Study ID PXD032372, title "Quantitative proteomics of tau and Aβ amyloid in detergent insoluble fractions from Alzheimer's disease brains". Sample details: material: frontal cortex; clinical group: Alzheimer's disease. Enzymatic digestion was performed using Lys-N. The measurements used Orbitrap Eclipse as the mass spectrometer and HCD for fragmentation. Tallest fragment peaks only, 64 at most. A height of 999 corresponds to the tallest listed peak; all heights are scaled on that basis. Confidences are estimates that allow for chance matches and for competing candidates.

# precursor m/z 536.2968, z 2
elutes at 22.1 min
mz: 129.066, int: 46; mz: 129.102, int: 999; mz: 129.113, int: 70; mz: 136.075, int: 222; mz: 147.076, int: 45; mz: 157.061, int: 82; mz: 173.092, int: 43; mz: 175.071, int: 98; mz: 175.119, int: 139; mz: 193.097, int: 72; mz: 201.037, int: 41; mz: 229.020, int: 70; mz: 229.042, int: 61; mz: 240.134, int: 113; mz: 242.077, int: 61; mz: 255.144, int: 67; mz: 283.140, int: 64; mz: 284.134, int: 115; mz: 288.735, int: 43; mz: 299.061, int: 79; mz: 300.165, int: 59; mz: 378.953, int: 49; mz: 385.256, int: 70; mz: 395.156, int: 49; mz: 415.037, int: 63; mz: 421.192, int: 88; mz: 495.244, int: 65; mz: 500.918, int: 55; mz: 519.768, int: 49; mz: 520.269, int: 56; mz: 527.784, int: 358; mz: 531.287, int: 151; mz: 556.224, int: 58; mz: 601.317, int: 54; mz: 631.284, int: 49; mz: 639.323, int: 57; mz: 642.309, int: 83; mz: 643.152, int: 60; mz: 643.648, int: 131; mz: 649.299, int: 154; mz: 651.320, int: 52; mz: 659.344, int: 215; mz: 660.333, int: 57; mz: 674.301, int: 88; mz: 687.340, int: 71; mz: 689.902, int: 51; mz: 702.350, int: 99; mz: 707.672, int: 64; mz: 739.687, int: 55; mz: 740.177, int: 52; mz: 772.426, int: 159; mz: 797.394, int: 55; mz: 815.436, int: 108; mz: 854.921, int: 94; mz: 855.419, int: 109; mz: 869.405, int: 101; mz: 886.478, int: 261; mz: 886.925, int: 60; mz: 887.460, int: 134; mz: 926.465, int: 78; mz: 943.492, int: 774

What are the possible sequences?
KGNLQNLER
Match confidence: 99%

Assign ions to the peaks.
943.49 y8; 527.78 precursor-NH3++; 886.48 y7; 659.34 y5; 772.43 y6; 531.29 y4; 175.12 y1; 642.31 y5-NH3; 926.47 y8-NH3; 129.11 imm. R; 283.14 b3-NH3; 300.17 b3

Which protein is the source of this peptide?
V-type proton ATPase subunit C 1 (ATP6V1C1, P21283), residues 147 to 155.

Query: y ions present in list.
y1, y4, y5, y6, y7 and y8.